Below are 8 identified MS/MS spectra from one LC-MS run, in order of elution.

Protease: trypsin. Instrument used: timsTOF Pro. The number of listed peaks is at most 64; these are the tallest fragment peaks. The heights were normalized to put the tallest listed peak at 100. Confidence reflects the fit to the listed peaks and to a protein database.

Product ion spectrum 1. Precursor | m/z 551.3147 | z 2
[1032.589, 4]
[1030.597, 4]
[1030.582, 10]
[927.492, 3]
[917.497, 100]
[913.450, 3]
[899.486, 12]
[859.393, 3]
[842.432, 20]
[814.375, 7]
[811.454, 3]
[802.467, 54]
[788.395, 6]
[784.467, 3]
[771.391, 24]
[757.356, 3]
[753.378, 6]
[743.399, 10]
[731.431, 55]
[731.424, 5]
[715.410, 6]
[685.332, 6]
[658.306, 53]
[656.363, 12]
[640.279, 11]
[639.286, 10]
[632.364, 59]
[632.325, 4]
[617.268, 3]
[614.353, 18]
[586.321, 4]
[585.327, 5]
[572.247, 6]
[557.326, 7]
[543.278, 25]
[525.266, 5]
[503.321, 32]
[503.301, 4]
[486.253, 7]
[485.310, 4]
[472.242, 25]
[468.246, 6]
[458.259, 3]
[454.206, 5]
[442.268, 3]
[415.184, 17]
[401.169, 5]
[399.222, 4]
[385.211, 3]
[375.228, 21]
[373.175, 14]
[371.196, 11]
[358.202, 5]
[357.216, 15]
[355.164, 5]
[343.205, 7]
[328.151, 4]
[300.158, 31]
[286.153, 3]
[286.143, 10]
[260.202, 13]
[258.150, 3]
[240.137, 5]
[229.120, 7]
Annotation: int. LD 229.12, y2 260.20, int. DAV 286.14, b3 300.16, int. EKD-H2O 355.16, y3-H2O 357.22, y3-NH3 358.20, b4 371.20, int. EKD 373.18, y3 375.23, int. DAVE 415.18, int. VEKD 472.24, y4-H2O 485.31, y4 503.32, y5-H2O 614.35, y5 632.36, y6 731.43, y7-H2O 784.47, y7 802.47, b8 842.43, y8-H2O 899.49, y8 917.50, y9 1030.58
Suggested sequence: ALDAVEKDLK (99%)
Elemental formula: C48H84N12O17
Calculated mass: 1100.6077 Da
Precursor mass error: +6.4 ppm
Bond coverage: 8 of 9
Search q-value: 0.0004
Neutral mass: 1100.615 Da

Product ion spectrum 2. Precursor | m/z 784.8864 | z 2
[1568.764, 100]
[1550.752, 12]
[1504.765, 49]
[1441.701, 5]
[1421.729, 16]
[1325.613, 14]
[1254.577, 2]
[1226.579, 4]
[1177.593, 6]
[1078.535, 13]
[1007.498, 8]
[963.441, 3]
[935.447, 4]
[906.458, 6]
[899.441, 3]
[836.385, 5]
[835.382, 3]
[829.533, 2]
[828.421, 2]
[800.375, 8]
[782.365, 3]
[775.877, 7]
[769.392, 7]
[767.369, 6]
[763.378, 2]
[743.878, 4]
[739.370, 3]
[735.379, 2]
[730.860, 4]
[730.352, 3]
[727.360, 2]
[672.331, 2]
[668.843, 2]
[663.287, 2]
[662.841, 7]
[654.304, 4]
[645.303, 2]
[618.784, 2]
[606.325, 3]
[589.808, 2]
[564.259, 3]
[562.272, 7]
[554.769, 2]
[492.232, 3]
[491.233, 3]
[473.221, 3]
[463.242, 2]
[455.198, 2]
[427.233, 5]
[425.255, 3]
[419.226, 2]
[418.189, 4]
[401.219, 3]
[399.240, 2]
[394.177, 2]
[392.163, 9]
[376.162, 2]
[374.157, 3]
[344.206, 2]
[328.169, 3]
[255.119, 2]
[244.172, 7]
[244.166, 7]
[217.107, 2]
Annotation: y2 244.17, b3-CH4SO 328.17, b3-H2O 374.16, b3 392.16, y4-H2O 425.26, b4-CH4SO 427.23, a4 463.24, b4-H2O 473.22, b4 491.23, b5 562.27, y5 606.33, b10-H2O²⁺ 618.78, b6-H2O 645.30, b11-H2O²⁺ 654.30, y11²⁺ 662.84, y6 769.39, precursor-H2O²⁺ 775.88, b7-H2O 782.37, b7 800.38, b8-CH4SO 899.44, y7 906.46, a8 935.45, b8 963.44, y8 1007.50, y9 1078.54, y10 1177.59, b10 1254.58, b11 1325.61, y12 1421.73, precursor 1568.76
Suggested sequence: M(ox)PFVATHYYQAPK (99%)
Elemental formula: C74H105N17O19S
Calculated mass: 1567.7493 Da
Precursor mass error: +5.7 ppm
Bond coverage: 10 of 12
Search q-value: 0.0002
Neutral mass: 1567.758 Da

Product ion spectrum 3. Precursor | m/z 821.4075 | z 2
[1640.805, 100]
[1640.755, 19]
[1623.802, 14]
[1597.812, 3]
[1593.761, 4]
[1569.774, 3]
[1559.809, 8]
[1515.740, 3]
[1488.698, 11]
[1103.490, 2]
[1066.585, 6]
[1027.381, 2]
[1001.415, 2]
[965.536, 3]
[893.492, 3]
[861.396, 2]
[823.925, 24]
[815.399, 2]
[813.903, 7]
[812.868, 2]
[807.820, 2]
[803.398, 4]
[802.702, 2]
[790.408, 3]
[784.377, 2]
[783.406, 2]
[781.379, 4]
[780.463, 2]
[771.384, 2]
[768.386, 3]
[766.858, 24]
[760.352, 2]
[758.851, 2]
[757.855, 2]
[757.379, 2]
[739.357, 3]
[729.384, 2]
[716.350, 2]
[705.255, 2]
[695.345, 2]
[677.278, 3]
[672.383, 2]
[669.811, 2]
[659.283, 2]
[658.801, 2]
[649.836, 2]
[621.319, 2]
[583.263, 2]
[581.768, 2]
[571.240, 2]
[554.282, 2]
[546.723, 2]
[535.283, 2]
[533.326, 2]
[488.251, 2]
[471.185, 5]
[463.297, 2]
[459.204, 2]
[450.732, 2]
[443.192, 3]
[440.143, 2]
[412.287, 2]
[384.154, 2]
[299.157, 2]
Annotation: b5-H2O 384.15, b6-H2O 471.19, y5 533.33, b8 677.28, y15²⁺ 757.38, b10 861.40, y9 965.54, y10 1066.59
Suggested sequence: AGDGTSSTALM(ox)TATITK (90%)
Elemental formula: C66H116N18O28S
Calculated mass: 1640.7927 Da
Precursor mass error: +4.7 ppm
Bond coverage: 5 of 16
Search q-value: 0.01
From protein: 60 kDa chaperonin, putative (PBANKA_1446800, A0A509AS38)
Residues: 151-167
Neutral mass: 1640.800 Da

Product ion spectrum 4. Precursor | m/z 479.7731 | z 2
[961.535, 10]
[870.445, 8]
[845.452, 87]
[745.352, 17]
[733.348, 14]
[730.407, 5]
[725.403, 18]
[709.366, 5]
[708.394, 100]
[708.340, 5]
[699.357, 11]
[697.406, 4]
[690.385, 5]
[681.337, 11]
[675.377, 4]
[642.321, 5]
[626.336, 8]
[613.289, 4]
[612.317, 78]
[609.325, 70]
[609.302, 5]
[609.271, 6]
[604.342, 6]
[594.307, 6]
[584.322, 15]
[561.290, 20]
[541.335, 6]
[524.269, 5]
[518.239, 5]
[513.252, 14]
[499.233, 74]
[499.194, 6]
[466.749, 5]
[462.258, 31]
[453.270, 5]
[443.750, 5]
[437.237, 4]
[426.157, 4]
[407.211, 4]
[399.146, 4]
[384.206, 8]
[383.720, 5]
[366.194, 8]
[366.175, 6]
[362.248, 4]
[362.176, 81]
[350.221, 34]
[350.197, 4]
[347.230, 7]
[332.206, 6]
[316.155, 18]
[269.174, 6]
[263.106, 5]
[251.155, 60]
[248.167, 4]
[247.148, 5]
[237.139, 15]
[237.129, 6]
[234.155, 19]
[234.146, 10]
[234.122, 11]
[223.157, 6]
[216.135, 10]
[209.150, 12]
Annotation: y2-H2O 216.14, a2 223.16, y2 234.15, int. VF 247.15, b2 251.16, int. FD 263.11, b3-H2O 332.21, y3 347.23, b3 350.22, int. HVF 384.21, y4 462.26, int. HVFD 499.23, a5 584.32, b5-H2O 594.31, y5 609.33, b5 612.32, y6-H2O 690.39, a6 697.41, y6 708.39, b6 725.40, y7 845.45
Suggested sequence: LHVFDISK (99%)
Elemental formula: C45H71N11O12
Calculated mass: 957.5284 Da
Precursor mass error: +3.4 ppm
Bond coverage: 6 of 7
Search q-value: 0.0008
Neutral mass: 957.532 Da

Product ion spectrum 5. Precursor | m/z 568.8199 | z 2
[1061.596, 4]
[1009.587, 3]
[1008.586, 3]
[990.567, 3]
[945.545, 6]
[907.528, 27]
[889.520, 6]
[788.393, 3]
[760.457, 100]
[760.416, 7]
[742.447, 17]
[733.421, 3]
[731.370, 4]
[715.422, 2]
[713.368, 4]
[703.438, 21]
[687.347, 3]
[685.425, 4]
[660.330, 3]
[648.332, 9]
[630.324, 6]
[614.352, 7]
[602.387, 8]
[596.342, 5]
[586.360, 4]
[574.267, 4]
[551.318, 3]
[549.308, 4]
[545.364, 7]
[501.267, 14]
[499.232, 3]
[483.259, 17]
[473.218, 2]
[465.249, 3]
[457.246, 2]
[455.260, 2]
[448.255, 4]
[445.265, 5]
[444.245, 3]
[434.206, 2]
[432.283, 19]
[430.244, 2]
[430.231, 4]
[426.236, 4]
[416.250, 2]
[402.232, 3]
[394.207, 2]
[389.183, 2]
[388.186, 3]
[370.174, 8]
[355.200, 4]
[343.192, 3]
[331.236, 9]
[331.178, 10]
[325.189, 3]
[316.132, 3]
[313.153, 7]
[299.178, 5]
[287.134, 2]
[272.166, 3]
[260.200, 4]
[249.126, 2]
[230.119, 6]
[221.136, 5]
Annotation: int. TF 249.13, y2 260.20, y3 331.24, y4 432.28, b5 434.21, y9-H2O²⁺ 445.27, y5 545.36, b7-H2O 574.27, y6 602.39, y7-H2O 685.43, b8-H2O 687.35, y7 703.44, y8-H2O 742.45, y8 760.46, b9-H2O 788.39, y9-H2O 889.52, y9 907.53, y10-H2O 990.57, y10 1008.59, y10 iso1 1009.59, y11-H2O 1061.60
Suggested sequence: GATFGTGITAIK (99%)
Elemental formula: C51H85N13O16
Calculated mass: 1135.6237 Da
Precursor mass error: +1.3 ppm
Bond coverage: 9 of 11
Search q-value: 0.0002
Neutral mass: 1135.625 Da

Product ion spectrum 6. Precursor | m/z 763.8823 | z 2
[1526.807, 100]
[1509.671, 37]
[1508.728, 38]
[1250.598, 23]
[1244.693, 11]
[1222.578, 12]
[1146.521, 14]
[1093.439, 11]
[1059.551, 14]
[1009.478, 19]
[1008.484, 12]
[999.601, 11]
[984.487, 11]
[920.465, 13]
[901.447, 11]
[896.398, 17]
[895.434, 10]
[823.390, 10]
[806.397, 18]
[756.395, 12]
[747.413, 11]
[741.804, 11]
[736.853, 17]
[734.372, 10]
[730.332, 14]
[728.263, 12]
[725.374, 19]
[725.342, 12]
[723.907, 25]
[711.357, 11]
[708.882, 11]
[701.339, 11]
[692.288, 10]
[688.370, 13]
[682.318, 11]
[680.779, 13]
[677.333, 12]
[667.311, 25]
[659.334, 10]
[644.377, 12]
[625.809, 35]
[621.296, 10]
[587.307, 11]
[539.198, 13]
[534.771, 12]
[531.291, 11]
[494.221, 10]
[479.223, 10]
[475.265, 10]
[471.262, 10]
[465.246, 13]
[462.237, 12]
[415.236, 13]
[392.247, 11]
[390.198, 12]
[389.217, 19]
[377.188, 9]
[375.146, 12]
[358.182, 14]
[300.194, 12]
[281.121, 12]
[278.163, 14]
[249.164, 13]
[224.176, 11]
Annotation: a2 249.16, y3 389.22, y10²⁺ 625.81, y5 667.31, y8 1008.48, y10 1250.60
Suggested sequence: YLLENNIDYNQK (90%)
Elemental formula: C68H103N17O23
Calculated mass: 1525.7413 Da
Precursor mass error: +5.7 ppm
Bond coverage: 4 of 11
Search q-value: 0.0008
From protein: Ankyrin-repeat protein, putative (PBANKA_1459000, A0A509B1V3)
Residues: 109-120
Neutral mass: 1525.750 Da

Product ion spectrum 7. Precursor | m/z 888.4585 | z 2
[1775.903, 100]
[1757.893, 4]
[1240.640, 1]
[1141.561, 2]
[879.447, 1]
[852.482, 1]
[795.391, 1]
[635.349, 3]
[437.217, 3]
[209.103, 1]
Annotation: b2 209.10, b4 437.22, b6 635.35, b7 795.39, y8 852.48, precursor-H2O²⁺ 879.45, y10 1141.56, y11 1240.64, precursor 1775.90
Suggested sequence: HAIDVVC(cam)ESTGVFLTK (90%)
Elemental formula: C78H126N20O25S
Calculated mass: 1774.8924 Da
Precursor mass error: +5.7 ppm
Bond coverage: 6 of 15
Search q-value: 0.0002
From protein: Glyceraldehyde-3-phosphate dehydrogenase (PBANKA_1326400, A0A509AQ04)
Residues: 90-105
Neutral mass: 1774.902 Da

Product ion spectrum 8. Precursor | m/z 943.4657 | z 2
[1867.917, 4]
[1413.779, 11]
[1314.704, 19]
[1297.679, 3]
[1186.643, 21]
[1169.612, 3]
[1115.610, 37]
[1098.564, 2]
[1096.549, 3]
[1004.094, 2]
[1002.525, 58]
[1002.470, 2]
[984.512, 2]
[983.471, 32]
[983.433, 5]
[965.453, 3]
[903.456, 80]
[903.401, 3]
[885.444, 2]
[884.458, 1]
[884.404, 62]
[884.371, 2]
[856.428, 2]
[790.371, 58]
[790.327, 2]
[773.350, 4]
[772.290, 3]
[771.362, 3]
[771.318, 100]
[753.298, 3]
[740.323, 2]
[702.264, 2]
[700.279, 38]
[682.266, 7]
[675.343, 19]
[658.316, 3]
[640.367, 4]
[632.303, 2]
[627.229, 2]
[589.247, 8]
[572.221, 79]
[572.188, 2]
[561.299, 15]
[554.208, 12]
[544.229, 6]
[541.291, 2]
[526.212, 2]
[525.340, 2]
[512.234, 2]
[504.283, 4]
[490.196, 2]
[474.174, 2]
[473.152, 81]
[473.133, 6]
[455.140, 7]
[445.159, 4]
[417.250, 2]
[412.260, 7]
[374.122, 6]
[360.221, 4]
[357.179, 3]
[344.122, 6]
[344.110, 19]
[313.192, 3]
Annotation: b3 344.11, int. EVQ 357.18, y3 360.22, int. DEE 374.12, int. VQAL 412.26, y4 417.25, a4 445.16, b4-H2O 455.14, b4 473.15, y5 504.28, a5 544.23, b5-H2O 554.21, y6 561.30, b5 572.22, y7-NH3 658.32, y7 675.34, b6-H2O 682.27, b6 700.28, b7 771.32, y8-NH3 773.35, y8 790.37, b8 884.40, y9-H2O 885.44, y9 903.46, b9-H2O 965.45, b9 983.47, y10-H2O 984.51, y10 1002.53, b10 1096.55, y11 1115.61, y12-NH3 1169.61, y12 1186.64, y13-NH3 1297.68, y13 1314.70, y14 1413.78
Suggested sequence: (ac)-GDEEVQALVIDNGSGNVK (99%)
Elemental formula: C78H128N22O32
Calculated mass: 1884.9065 Da
Precursor mass error: +5.5 ppm
Bond coverage: 13 of 17
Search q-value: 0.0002
From protein: Actin-1 (ACT1, Q4Z1L3)
Residues: 2-19
Neutral mass: 1884.917 Da